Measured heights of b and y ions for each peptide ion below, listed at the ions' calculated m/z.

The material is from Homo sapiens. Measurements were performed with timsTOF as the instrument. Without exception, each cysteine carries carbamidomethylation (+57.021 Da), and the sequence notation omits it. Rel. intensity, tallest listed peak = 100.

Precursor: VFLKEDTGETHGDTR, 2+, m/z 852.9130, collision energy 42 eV
360.228[100%] = b3
488.323[46%] = b4
686.322[74%] = y6
815.364[58%] = y7
872.386[35%] = y8
973.433[40%] = y9
1088.460[94%] = y10
1217.503[54%] = y11

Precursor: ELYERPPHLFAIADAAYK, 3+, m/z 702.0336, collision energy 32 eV
243.134[56%] = b2
310.176[67%] = y2
452.250[77%] = y4
511.756[76%] = b8^2+
567.277[42%] = y5
568.298[83%] = b9^2+
638.314[67%] = y6
641.833[64%] = b10^2+
677.351[61%] = b11^2+
691.341[40%] = b5
707.380[83%] = y13^2+
733.893[59%] = b12^2+
751.398[48%] = y7
785.430[63%] = y14^2+
822.436[21%] = y8
826.925[58%] = b14^2+
849.952[58%] = y15^2+
862.444[71%] = b15^2+
897.962[57%] = b16^2+
931.483[69%] = y16^2+
969.504[34%] = y9
988.025[60%] = y17^2+
1022.505[78%] = b8
1082.588[37%] = y10
1135.589[100%] = b9

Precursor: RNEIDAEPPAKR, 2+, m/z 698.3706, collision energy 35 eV
271.151[61%] = b2
400.194[79%] = b3
568.357[84%] = y5
628.305[70%] = b5
699.342[88%] = b6
768.436[100%] = y7
828.385[73%] = b7
883.463[65%] = y8

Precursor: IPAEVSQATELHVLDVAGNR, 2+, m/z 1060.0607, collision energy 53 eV
346.183[64%] = y3
411.224[7%] = b4
510.292[46%] = b5
516.289[100%] = y5
597.324[32%] = b6
631.316[40%] = y6
725.383[54%] = b7
744.400[46%] = y7
796.420[31%] = b8
843.468[64%] = y8
980.527[14%] = y9
1093.611[17%] = y10
1139.594[22%] = b11
1323.702[40%] = y12
1394.739[20%] = y13

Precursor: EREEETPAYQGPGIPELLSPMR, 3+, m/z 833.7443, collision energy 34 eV
471.758[44%] = y8^2+
490.244[46%] = y4
528.299[60%] = y9^2+
544.236[25%] = b4
556.810[63%] = y10^2+
603.328[45%] = y5
605.337[62%] = y11^2+
617.273[52%] = b10^2+
633.847[68%] = y12^2+
645.784[33%] = b11^2+
673.279[30%] = b5
694.310[52%] = b12^2+
716.412[5%] = y6
722.821[43%] = b13^2+
774.326[46%] = b6
779.363[48%] = b14^2+
845.455[32%] = y7
863.453[75%] = y16^2+
942.416[11%] = b8
942.508[100%] = y8
1055.592[30%] = y9
1105.480[20%] = b9
1112.613[27%] = y10
1209.666[31%] = y11
1233.538[6%] = b10
1266.688[20%] = y12
1290.560[41%] = b11
1394.746[5%] = y13
1444.634[18%] = b13

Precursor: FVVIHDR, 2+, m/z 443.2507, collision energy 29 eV
247.144[44%] = b2
290.146[41%] = y2
346.213[37%] = b3
427.205[93%] = y3
540.289[79%] = y4
639.357[100%] = y5
738.426[63%] = y6

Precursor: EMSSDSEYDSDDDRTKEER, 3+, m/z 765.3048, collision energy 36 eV
261.090[61%] = b2
304.162[29%] = y2
348.122[30%] = b3
409.728[47%] = y6^2+
433.204[21%] = y3
467.241[80%] = y7^2+
524.755[44%] = y8^2+
550.181[35%] = b5
582.268[38%] = y9^2+
625.784[34%] = y10^2+
637.213[4%] = b6
662.347[19%] = y5
683.297[85%] = y11^2+
764.829[82%] = y12^2+
766.256[23%] = b7
818.448[46%] = y6
829.350[49%] = y13^2+
867.308[25%] = b15^2+
872.866[67%] = y14^2+
929.319[29%] = b8
930.380[100%] = y15^2+
933.475[4%] = y7
973.896[84%] = y16^2+
1017.412[70%] = y17^2+
1082.932[24%] = y18^2+
1250.561[25%] = y10

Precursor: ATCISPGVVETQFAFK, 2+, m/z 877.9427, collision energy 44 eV
333.123[53%] = b3
446.207[34%] = b4
512.287[48%] = y4
533.239[43%] = b5
630.292[23%] = b6
640.345[39%] = y5
687.313[18%] = b7
741.393[29%] = y6
786.381[34%] = b8
870.436[31%] = y7
969.504[36%] = y8
1068.572[27%] = y9
1125.594[36%] = y10
1222.647[100%] = y11
1309.679[20%] = y12
1422.763[37%] = y13

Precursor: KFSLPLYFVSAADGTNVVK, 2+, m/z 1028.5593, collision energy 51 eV
246.181[81%] = y2
476.287[78%] = b4
560.340[21%] = y5
617.362[99%] = y6
686.424[55%] = b6
849.487[74%] = b7
961.495[27%] = y10
996.555[81%] = b8
1182.656[71%] = b10
1253.693[42%] = b11
1580.832[100%] = y15